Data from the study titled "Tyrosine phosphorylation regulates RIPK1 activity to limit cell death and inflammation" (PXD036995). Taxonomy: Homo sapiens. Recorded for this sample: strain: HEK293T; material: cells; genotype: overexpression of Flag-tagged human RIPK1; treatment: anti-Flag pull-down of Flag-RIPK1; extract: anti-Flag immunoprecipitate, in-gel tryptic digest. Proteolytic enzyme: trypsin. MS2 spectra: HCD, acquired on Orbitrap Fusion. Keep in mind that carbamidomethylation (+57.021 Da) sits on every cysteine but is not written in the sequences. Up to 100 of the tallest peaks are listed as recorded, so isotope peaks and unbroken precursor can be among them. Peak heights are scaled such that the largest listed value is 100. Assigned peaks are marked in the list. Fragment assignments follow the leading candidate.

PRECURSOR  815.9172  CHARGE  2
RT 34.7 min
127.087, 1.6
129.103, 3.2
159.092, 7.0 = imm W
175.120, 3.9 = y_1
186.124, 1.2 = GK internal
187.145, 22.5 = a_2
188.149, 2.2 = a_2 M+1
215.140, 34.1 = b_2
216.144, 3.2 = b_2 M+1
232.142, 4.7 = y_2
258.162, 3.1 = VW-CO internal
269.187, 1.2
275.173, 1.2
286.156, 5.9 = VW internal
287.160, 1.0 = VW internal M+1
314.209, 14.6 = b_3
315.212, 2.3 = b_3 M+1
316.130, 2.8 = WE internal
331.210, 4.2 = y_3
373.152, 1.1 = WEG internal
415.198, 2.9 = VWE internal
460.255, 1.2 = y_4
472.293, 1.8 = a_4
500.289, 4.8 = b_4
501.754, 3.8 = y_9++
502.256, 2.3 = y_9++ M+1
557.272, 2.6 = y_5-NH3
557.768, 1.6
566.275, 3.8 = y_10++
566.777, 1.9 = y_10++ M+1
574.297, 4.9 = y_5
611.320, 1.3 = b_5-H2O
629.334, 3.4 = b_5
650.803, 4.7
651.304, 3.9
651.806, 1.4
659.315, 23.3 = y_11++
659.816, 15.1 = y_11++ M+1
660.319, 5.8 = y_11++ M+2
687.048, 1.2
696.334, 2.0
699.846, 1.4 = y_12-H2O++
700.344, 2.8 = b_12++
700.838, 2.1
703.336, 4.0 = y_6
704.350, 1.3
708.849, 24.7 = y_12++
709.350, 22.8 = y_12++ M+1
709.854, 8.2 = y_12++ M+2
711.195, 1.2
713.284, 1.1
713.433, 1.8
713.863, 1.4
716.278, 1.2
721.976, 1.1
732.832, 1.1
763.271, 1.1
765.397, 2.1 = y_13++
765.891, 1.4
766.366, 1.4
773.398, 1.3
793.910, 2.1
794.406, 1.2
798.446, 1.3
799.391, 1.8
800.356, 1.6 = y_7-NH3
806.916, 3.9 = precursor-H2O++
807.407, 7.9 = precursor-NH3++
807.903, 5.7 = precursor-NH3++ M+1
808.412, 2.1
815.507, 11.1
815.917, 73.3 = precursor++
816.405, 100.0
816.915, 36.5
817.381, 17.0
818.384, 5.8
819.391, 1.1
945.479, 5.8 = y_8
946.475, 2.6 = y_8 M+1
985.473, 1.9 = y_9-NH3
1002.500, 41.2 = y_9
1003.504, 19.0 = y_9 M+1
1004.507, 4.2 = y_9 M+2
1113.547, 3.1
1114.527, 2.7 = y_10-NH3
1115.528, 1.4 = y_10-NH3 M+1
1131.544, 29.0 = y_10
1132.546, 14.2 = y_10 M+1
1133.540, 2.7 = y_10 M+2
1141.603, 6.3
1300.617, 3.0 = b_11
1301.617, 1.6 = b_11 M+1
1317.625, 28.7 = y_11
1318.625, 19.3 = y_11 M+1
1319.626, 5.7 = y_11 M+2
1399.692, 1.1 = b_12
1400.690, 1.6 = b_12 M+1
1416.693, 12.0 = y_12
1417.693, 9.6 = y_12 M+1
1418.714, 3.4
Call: TIVWEGKNENEVGR
How sure: firm
PTMs: none
Calculated monoisotopic mass: 1629.8111 Da
Error: +5.4 ppm
Matched intensity: 71%
Protein: GDP-mannose 4,6 dehydratase (GMDS, O60547)
Residues: 295-308
Taxon: Homo sapiens
Precursor neutral mass: 1629.820 Da